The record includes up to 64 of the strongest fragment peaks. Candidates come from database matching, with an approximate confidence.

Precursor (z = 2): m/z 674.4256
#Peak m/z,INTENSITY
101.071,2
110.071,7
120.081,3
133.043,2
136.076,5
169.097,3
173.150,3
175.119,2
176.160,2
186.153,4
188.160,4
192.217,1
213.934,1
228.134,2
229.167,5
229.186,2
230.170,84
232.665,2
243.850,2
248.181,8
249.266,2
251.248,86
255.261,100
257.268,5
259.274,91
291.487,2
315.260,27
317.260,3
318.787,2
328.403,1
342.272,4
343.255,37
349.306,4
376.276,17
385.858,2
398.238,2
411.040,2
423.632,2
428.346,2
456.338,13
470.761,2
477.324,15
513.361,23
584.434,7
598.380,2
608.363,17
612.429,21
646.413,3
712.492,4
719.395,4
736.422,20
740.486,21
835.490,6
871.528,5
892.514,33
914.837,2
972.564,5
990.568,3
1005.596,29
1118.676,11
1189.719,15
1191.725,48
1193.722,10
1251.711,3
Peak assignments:
m/z 376.276: y1 +K(tmt)
m/z 477.324: y2 +T
m/z 608.363: y3 +M
m/z 736.422: y4 +Q
m/z 835.490: y5 +V
m/z 892.514: y6 +G
m/z 1005.596: y7 +I
m/z 343.255: b1 +(tmt)-I
m/z 456.338: b2 +I
m/z 513.361: b3 +G
m/z 612.429: b4 +V
m/z 740.486: b5 +Q
m/z 871.528: b6 +M
m/z 719.395: y4-NH3
m/z 315.260: a1
m/z 428.346: a2
m/z 584.434: a4
m/z 712.492: a5
m/z 398.238: internal IGVQ
m/z 101.071: Imm-Q
m/z 230.170: intact tag
Assignment: (tmt)-IIGVQMTK(tmt) (prob. 99%)
PTMs: a TMT 6/10/11-plex tag on the N-terminus and a TMT 6/10/11-plex tag on K8 | Calculated monoisotopic mass: 1346.8361 Da | Protein: EF-hand domain-containing protein (MGAL_10B035961, A0A8B6CRE6) | Species: Mytilus galloprovincialis | Stretches of unproven order: none

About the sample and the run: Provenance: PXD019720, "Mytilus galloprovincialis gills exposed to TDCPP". The biological material was derived from Mytilus galloprovincialis. Digested with trypsin. Which instrument? LTQ Orbitrap Elite.